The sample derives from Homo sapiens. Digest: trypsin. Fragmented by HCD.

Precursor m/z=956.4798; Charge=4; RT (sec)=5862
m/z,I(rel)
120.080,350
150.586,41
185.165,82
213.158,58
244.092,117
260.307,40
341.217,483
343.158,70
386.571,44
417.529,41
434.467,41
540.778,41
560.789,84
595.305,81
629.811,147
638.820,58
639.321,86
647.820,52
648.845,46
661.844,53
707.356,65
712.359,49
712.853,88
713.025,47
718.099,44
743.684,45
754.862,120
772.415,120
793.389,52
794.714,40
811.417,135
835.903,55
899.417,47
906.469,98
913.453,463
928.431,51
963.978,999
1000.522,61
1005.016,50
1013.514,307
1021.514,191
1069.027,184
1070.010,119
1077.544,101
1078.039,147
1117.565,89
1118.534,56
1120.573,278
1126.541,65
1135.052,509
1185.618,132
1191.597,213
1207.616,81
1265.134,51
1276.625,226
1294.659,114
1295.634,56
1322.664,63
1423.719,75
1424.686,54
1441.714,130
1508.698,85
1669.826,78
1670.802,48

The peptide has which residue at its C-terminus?
Lysine (K).

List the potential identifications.
#1 LVEWHQLDVSSFLDQVTGFLGEHGQLDGLSSSPPK	99%

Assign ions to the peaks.
120.080  Imm-F
185.165  a2
213.158  b2
244.092  internal DQ
341.217  y3
343.158  internal DQV
560.789  b9^2
595.305  b10-H2O^2
638.820  b11-H2O^2
639.321  b11-NH3^2
647.820  b11^2
661.844  y13^2
712.359  b12-H2O^2
712.853  b12-NH3^2
754.862  y15^2
772.415  y8
793.389  b6
811.417  y16^2
906.469  b7
913.453  y18^2
963.978  y19^2
1000.522  y10
1005.016  y20-NH3^2
1013.514  y20^2
1021.514  b8
1069.027  y21-NH3^2
1077.544  y21^2
1078.039  y21^2 iso1
1120.573  b9
1126.541  y22-NH3^2
1135.052  y22^2
1185.618  y12
1191.597  y23^2
1207.616  b10
1265.134  y24^2
1276.625  b11-H2O
1294.659  b11
1322.664  y13
1423.719  b12-H2O
1424.686  b12-NH3
1441.714  b12
1669.826  b14